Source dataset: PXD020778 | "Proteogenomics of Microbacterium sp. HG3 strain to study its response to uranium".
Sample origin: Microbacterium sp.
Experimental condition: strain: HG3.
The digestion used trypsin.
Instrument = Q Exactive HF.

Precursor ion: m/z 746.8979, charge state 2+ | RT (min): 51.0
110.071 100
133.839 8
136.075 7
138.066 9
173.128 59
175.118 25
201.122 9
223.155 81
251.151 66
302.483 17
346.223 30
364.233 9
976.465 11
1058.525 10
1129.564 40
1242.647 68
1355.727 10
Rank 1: HLLANTFTSAYVR
Certainty: high, 90%
Calculated mass: 1491.7834 Da
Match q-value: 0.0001
Neutral mass: 1491.781 Da
Order taken from the database: N5-V12
Interpreted peaks:
  175.118 y1
  1058.525 y9
  1129.564 y10
  1242.647 y11
  1355.727 y12
  251.151 b2
  364.233 b3
  346.223 b3-H2O
  223.155 a2
  110.071 imm. H
  136.075 imm. Y